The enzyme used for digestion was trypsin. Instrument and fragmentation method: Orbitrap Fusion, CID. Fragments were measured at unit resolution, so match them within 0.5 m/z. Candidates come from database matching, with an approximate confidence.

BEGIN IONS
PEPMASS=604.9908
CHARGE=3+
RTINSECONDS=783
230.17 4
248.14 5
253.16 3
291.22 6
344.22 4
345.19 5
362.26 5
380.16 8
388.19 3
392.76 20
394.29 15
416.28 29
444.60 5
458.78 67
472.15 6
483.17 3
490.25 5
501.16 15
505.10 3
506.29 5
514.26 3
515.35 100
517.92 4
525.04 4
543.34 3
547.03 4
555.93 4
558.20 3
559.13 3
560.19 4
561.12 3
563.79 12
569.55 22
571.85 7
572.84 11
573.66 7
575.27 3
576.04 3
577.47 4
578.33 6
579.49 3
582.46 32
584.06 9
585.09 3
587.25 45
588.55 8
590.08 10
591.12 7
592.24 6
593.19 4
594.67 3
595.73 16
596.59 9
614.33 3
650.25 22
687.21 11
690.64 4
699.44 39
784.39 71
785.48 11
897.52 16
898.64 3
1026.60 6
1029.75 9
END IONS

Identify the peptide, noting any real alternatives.
(+229.16)-GEPHHELPPGSTK(+42.01)R (prob. 99%)

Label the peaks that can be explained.
* 345.19 = y2
* 388.19 = a2
* 392.76 = y7^2
* 394.29 = b5^2
* 416.28 = b2
* 458.78 = b6^2
* 515.35 = b7^2
* 563.79 = b8^2
* 582.46 = y10^2
* 590.08 = y5
* 650.25 = b4
* 687.21 = y6
* 699.44 = y12^2
* 784.39 = y7
* 785.48 = y7+i
* 897.52 = y8
* 898.64 = y8+i
* 1026.60 = y9

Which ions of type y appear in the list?
y2, y5, y6, y7, y8, y9, y10 and y12.

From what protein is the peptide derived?
Cellular tumor antigen p53 (TP53, P04637), residues 293 to 306.

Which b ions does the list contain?
b2, b4, b5, b6, b7 and b8.

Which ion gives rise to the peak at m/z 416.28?
m/z 416.28 is identified as b2, representing the first 2 residues (GE), charge 1+.